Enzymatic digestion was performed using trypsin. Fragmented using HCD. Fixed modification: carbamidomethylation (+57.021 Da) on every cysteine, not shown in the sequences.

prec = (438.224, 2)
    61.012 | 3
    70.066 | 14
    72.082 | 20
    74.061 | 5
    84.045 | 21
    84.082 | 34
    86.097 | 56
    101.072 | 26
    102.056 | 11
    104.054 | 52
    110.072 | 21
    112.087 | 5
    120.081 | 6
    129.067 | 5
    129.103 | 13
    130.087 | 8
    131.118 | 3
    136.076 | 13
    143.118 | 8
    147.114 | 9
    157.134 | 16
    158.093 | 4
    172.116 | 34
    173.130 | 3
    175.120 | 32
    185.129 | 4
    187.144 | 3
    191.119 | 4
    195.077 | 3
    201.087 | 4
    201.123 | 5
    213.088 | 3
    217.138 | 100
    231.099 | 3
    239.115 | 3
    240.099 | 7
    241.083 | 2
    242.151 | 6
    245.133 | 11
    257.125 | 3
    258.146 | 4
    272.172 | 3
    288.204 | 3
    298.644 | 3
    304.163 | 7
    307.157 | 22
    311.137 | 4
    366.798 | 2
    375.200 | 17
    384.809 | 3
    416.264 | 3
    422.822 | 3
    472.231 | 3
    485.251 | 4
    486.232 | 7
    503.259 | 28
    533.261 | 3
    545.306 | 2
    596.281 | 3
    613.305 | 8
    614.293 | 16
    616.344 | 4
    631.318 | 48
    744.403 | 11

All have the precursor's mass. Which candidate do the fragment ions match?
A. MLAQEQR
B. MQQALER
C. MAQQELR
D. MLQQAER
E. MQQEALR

The answer is D. Matches among the b and y ions: 4 for A, 4 for B, 4 for C, 7 for D and 4 for E.

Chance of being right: 99%
What each peak is:
84.045: imm(E-18)
86.097: imm(L/I)
101.072: imm(Q)
102.056: imm(E)
104.054: imm(M)
112.087: imm(R-17)
158.093: y1-17
175.120: y1
201.087: AE internal
217.138: a2
242.151: LQ internal
245.133: b2
257.125: QQ internal
304.163: y2
307.157: y5-18^2
375.200: y3
485.251: y4-18
486.232: y4-17
503.259: y4
613.305: y5-18
614.293: y5-17
631.318: y5
744.403: y6